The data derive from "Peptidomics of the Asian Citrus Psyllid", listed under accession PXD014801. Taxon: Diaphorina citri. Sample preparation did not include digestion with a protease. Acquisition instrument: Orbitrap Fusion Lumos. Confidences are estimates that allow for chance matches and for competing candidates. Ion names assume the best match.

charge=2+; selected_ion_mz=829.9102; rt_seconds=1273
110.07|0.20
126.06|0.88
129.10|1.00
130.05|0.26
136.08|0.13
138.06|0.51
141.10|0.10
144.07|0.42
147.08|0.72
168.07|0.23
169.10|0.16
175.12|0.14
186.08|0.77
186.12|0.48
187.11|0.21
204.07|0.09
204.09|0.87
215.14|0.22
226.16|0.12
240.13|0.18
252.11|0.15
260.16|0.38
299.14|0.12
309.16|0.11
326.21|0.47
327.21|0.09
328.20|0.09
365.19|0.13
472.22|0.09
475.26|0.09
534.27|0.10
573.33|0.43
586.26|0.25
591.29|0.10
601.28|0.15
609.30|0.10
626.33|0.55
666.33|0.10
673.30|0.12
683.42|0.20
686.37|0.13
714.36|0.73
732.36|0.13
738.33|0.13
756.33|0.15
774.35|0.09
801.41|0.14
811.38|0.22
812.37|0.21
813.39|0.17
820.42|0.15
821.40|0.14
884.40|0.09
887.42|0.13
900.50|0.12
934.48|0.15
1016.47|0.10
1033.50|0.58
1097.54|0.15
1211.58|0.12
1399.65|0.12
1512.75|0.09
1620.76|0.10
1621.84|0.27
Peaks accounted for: 130.05 (y1-NH3), 136.08 (imm. Y), 147.08 (y1), 260.16 (y2), 299.14 (int. PSN), 309.16 (int. NPP), 328.20 (b4), 472.22 (int. PPNY), 609.30 (b7-NH3), 626.33 (b7), 821.40 (prec-NH3++), 934.48 (b10), 1016.47 (y9-NH3), 1033.50 (y9), 1097.54 (b11), 1211.58 (b12), 1399.65 (b14), 1512.75 (b15)
Likeliest peptide: AAGKPSNPPNYNSTLQ 99%
Modifications: none
Molecular formula: C71H111N21O25
Error: -0.1 ppm
Source protein: Protein PRRC2C (LOC103512130, A0A3Q0J3F8)
Location: 133-148
Precursor neutral mass: 1657.806 Da